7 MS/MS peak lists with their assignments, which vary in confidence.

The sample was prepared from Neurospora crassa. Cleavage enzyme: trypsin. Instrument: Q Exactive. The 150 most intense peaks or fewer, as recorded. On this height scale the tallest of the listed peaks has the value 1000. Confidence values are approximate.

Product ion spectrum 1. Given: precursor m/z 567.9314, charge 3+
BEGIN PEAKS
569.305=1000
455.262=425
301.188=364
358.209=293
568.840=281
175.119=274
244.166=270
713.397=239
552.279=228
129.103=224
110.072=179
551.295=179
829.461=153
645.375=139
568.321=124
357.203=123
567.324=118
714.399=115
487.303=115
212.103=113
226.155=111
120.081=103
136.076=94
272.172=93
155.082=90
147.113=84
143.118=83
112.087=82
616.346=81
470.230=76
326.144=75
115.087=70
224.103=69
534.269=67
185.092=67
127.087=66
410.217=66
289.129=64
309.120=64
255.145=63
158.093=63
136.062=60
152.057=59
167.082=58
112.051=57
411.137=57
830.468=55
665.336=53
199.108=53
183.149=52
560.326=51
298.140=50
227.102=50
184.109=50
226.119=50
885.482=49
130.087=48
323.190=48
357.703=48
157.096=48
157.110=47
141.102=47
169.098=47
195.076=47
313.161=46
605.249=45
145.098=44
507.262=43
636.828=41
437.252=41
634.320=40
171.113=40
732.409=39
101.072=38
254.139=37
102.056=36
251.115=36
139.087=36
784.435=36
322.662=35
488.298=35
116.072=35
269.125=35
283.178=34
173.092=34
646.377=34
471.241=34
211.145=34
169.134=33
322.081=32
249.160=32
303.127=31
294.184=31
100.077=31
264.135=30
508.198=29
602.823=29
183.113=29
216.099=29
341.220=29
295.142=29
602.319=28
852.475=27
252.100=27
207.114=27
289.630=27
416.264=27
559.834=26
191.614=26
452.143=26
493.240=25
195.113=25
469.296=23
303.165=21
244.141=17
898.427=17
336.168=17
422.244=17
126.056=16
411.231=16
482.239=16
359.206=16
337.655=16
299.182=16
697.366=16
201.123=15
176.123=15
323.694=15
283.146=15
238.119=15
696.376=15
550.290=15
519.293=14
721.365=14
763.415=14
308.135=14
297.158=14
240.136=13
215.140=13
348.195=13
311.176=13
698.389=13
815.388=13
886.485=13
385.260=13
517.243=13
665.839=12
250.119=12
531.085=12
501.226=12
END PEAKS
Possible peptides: {"LPGS(+79.97)PGM(+15.99)HPSPYIPR": "firm"}
Modifications: phosphorylation on S4 and oxidation on M7; Neutral mass: 1700.772 Da
Fragment matches: y_1 175.119; imm. H 110.072; y_7 829.461; y_5 645.375; imm. Y 136.076; y_2 272.172; imm. R-NH3 112.087; y_2-NH3 255.145; y_1-NH3 158.093; y_7 isotope 830.468; a_2 183.149; y_5++ 323.190; y_1-H2O 157.110; y_11++ 634.320; y_6 732.409; y_5 isotope 646.377; b_2 211.145; y_11-CH4SO++ isotope 602.823; y_11-CH4SO++ 602.319; y_1 isotope 176.123; y_5++ isotope 323.694; y_3 385.260

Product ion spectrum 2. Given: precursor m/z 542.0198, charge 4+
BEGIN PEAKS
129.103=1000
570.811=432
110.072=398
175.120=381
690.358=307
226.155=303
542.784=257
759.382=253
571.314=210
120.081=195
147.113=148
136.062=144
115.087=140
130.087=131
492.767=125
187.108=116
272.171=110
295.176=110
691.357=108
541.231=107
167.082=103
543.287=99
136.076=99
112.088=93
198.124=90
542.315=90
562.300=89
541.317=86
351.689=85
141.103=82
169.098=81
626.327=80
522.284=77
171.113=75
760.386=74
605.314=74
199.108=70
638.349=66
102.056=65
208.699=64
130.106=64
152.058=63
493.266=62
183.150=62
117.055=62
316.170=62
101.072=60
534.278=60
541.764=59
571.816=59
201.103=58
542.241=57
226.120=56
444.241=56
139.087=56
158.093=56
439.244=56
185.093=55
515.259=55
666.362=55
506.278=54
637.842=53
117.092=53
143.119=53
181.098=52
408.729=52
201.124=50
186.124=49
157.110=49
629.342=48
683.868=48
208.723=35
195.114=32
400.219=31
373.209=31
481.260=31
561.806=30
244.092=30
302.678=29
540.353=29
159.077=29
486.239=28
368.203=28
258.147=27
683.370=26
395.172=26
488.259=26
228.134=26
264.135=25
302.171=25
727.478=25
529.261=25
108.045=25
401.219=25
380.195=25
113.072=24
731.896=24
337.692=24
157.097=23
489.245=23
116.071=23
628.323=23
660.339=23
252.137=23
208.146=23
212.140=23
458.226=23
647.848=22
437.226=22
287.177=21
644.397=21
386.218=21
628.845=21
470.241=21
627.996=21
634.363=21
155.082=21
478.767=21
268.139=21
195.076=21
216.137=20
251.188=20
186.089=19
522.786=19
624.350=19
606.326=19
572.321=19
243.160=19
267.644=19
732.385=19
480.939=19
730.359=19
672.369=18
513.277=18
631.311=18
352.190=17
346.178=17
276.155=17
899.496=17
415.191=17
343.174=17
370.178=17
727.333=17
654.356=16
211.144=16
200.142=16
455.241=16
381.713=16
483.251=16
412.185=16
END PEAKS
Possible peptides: {"APNRPS(+79.97)PPQPSSSKPRPER": "good"}
Modifications: phosphorylation on S6; Neutral mass: 2164.050 Da
Fragment matches: y_10++ 570.811; y_1 175.120; y_10++ isotope 571.314; imm. R-NH3 112.088; y_10-NH3++ 562.300; b_7-H3PO4++ 351.689; a_2 141.103; b_2 169.098; y_11-NH3++ 626.327; y_9++ 522.284; b_6-H3PO4 605.314; imm. E 102.056; imm. Q 101.072; y_10++ 2nd isotope 571.816; y_1-NH3 158.093; b_4 439.244; y_1-H2O 157.110; b_8-H3PO4++ 400.219; y_10-H2O++ 561.806; internal-PNR 368.203; y_12++ 683.370; y_13++ 731.896; y_8++ 478.767; y_9++ isotope 522.786; y_10++ 3rd isotope 572.321; y_9-H2O++ 513.277; b_7-H3PO4++ isotope 352.190

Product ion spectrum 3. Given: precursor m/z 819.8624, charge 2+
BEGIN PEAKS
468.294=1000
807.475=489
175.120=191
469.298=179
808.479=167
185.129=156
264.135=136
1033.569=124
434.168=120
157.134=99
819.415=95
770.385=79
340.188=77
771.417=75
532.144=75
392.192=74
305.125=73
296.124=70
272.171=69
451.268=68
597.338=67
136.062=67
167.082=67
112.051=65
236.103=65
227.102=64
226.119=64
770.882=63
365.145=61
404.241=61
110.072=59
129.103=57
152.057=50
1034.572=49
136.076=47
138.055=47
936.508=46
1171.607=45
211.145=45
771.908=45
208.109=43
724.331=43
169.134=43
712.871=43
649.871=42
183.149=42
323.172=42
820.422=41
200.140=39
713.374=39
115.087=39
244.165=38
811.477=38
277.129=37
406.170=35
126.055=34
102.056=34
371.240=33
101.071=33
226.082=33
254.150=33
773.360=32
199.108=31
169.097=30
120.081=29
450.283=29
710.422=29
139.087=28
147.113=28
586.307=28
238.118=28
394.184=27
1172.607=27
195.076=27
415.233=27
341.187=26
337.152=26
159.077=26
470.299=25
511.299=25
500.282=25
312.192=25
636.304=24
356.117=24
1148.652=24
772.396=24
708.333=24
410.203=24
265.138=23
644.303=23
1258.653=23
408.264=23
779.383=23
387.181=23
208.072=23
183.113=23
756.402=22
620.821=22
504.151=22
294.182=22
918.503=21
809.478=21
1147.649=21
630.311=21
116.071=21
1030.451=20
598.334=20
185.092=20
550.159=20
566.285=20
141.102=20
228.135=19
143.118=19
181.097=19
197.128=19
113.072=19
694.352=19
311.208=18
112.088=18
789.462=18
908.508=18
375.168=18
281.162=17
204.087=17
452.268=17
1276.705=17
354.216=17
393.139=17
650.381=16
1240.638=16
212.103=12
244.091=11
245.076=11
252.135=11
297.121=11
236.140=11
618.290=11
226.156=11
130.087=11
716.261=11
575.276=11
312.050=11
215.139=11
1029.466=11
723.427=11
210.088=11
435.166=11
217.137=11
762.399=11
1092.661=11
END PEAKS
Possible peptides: {"LAS(+79.97)SS(+79.97)PEPLEPPVR": "fair", "LASS(+79.97)S(+79.97)PEPLEPPVR": "speculative", "LAS(+79.97)S(+79.97)SPEPLEPPVR": "speculative"}
Neutral mass: 1637.710 Da
Fragment matches for the first candidate: y_4 468.294; y_7 807.475; y_1 175.120; y_4 isotope 469.298; y_7 isotope 808.479; b_2 185.129; y_9 1033.569; a_2 157.134; internal-EPL 340.188; y_4-NH3 451.268; y_5 597.338; internal-PE 227.102; y_7++ 404.241; y_9 isotope 1034.572; internal-PL 211.145; internal-PV-CO 169.134; internal-PL-CO 183.149; imm. E 102.056; y_3 371.240; b_3-H3PO4 254.150; internal-PE-CO 199.108; y_4-H2O 450.283; y_6 710.422; b_4-H3PO4 341.187; y_4 2nd isotope 470.299; y_11++ 644.303; internal-PPV 294.182; y_8-H2O 918.503; y_7 2nd isotope 809.478; internal-PEPLE 566.285; internal-PV 197.128; imm. R-NH3 112.088; y_7-H2O 789.462; y_4-NH3 isotope 452.268; y_3-NH3 354.216

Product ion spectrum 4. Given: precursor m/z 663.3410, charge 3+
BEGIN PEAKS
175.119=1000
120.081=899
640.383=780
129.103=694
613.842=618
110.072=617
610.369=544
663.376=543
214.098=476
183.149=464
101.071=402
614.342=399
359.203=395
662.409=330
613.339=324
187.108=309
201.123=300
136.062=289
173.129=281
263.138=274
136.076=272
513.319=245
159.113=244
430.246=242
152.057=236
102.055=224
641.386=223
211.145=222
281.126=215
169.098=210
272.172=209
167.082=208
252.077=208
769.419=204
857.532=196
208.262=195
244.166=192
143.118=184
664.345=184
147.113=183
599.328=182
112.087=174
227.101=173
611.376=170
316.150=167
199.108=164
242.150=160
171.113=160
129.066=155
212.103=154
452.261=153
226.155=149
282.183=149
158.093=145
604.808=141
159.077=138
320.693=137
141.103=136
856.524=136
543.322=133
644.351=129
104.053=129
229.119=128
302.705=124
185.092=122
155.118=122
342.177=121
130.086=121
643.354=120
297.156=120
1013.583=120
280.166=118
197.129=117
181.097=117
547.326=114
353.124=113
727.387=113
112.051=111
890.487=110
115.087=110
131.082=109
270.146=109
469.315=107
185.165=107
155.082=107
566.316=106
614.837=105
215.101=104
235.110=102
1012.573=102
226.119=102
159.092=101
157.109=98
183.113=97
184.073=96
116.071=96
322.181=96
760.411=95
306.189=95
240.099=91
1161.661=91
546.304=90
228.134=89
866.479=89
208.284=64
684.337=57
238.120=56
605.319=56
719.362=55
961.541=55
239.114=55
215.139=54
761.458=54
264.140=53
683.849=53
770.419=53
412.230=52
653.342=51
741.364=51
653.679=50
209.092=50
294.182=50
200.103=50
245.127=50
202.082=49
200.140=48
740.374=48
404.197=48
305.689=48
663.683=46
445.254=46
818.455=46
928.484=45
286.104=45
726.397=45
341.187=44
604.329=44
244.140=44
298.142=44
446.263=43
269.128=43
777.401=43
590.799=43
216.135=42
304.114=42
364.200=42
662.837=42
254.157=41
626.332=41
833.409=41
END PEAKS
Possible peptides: {"VSIDLSNLS(+79.97)PIEPLAPSR": "good"}
Modifications: phosphorylation on S9; Neutral mass: 1987.001 Da
Fragment matches: y_1 175.119; y_6 640.383; y_3 359.203; b_2 187.108; a_2 159.113; y_4 430.246; imm. E 102.055; y_6 isotope 641.386; b_2-H2O 169.098; y_7 769.419; imm. R-NH3 112.087; internal-SID 316.150; b_3-H2O 282.183; y_1-NH3 158.093; y_6++ 320.693; y_5 543.322; y_3-NH3 342.177; y_1-H2O 157.109; y_11-H3PO4 1161.661; y_9-H2O 961.541; y_7 isotope 770.419; y_4-H2O 412.230; y_2-NH3 245.127; y_3-H2O 341.187; y_2-H2O 244.140; internal-SID-H2O 298.142

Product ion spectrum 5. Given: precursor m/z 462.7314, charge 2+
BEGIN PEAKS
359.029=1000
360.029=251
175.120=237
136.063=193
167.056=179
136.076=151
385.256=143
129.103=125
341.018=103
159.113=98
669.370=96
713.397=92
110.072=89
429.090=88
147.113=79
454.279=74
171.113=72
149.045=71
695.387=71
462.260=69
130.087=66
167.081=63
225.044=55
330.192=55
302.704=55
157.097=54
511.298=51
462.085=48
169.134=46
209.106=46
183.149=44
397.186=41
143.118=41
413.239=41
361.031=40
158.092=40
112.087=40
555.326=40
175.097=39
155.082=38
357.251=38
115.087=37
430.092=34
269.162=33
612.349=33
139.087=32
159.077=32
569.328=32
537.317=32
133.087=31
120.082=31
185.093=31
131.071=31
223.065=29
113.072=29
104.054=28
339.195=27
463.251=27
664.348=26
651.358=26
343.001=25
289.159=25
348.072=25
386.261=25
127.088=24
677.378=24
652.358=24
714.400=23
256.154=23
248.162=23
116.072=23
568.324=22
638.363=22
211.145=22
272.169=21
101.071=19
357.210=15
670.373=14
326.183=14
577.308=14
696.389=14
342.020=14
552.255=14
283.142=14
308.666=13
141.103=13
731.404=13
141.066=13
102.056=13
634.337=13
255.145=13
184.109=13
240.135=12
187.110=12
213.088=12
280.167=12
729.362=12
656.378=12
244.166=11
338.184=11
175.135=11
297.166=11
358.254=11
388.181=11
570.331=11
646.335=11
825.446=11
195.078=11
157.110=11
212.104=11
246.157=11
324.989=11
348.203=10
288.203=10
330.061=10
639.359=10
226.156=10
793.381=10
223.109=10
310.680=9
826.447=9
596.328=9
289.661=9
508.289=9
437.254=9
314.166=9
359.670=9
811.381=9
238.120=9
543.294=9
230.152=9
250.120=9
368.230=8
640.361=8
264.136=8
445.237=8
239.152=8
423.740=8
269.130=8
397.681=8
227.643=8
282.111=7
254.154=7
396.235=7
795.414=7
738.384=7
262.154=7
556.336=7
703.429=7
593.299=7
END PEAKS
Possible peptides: {"LGTTS(+79.97)PLR": "firm"}
Modifications: phosphorylation on S5; Neutral mass: 923.448 Da
Fragment matches: y_1 175.120; y_3 385.256; y_7-H3PO4 713.397; y_4-H3PO4 454.279; b_2 171.113; y_7-H2O++ 397.186; a_2 143.118; y_1-NH3 158.092; imm. R-NH3 112.087; y_5-H3PO4 555.326; y_3 isotope 386.261; y_7-H3PO4 isotope 714.400; y_4 552.255; y_6-H3PO4 656.378; a_3 244.166; y_1-H2O 157.110; y_2 288.203; y_3-NH3 368.230; y_4-H3PO4++ 227.643

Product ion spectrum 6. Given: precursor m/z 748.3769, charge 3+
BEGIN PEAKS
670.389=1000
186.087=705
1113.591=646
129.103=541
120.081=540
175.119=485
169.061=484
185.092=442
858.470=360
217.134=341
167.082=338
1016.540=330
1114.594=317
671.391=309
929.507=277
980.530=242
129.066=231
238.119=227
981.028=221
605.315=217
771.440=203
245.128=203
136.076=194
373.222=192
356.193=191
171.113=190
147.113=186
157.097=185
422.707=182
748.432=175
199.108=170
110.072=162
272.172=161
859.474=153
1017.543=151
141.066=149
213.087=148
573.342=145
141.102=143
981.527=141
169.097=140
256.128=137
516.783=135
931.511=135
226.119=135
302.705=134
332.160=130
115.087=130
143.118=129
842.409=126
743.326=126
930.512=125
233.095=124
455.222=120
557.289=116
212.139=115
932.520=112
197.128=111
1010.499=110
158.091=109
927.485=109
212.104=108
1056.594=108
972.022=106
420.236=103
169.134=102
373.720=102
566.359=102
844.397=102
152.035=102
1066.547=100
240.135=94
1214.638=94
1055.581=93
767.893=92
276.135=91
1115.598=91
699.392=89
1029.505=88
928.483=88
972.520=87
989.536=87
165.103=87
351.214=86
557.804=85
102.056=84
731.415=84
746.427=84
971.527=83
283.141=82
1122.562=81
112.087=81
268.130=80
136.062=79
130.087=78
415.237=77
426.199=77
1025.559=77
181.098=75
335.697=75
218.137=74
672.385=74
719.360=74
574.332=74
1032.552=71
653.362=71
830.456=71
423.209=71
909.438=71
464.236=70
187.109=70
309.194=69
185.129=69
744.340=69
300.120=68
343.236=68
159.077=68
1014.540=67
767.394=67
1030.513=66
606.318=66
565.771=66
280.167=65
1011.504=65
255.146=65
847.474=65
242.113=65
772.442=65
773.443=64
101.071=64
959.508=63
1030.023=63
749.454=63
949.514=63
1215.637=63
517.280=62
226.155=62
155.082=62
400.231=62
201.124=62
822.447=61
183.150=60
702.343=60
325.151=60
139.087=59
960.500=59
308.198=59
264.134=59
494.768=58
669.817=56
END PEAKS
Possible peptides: {"GQPPRS(+79.97)PTKTPSASTPSLPTR": "good"}
Modifications: phosphorylation on S6; Neutral mass: 2242.109 Da
Fragment matches: y_6 670.389; b_2 186.087; y_11 1113.591; y_1 175.119; b_2-NH3 169.061; y_8 858.470; y_10 1016.540; y_11 isotope 1114.594; y_6 isotope 671.391; y_9 929.507; y_19-H3PO4++ 980.530; internal-PSA-H2O 238.119; y_19-H3PO4++ isotope 981.028; b_6-H3PO4 605.315; y_7 771.440; y_3 373.222; y_3-NH3 356.193; y_8 isotope 859.474; y_10 isotope 1017.543; y_5 573.342; y_19-H3PO4++ 2nd isotope 981.527; internal-PSA 256.128; b_10-H3PO4++ 516.783; b_9-H3PO4 931.511; y_9 isotope 930.512; b_9-H3PO4 isotope 932.520; a_2 158.091; y_12 1214.638; y_11 2nd isotope 1115.598; internal-PPR 351.214; b_3 283.141; imm. R-NH3 112.087; y_6++ 335.697; b_10-H3PO4 1032.552; y_6-NH3 653.362; b_6-H3PO4 isotope 606.318; b_10++ 565.771; a_3 255.146; y_7 isotope 772.442; y_7 2nd isotope 773.443; imm. Q 101.071; y_12 isotope 1215.637; b_10-H3PO4++ isotope 517.280

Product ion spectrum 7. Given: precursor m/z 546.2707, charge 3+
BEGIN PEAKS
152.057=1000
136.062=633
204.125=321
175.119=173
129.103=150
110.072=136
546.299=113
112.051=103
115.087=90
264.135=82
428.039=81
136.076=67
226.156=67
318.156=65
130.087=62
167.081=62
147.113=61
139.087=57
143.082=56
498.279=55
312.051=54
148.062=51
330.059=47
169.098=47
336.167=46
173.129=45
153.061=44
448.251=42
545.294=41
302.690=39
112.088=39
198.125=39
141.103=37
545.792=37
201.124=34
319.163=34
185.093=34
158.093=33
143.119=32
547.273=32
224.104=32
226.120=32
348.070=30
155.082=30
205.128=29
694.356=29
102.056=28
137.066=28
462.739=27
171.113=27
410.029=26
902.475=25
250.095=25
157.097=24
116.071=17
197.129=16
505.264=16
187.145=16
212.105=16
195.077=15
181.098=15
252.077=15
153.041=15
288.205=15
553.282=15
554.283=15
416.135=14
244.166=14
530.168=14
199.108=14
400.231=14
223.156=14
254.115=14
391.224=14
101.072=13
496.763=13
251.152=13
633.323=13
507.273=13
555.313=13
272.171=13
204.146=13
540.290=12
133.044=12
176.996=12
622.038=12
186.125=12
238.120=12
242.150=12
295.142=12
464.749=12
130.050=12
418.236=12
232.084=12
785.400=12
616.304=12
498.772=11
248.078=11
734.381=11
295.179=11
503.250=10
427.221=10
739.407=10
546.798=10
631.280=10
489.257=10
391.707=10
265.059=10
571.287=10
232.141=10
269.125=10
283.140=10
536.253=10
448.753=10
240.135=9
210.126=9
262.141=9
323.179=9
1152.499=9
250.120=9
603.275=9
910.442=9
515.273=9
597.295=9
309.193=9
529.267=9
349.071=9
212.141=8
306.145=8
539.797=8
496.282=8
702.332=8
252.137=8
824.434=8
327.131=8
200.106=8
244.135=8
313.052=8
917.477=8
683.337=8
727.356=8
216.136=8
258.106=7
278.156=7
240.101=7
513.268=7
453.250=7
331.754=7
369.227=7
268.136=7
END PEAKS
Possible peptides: {"AAVTPKS(+79.97)PATQSVGDK": "tentative", "AAVT(+79.97)PKSPATQSVGDK": "speculative"}
Neutral mass: 1635.790 Da
Fragment matches for the first candidate: y_1-H2O 129.103; a_2 115.087; y_1-NH3 130.087; y_1 147.113; b_2 143.082; y_9 902.475; y_5 505.264; imm. Q 101.072; y_6 633.323; b_3 242.150; y_4 418.236; y_6-NH3 616.304; y_7 734.381; y_2 262.141; y_2-H2O 244.135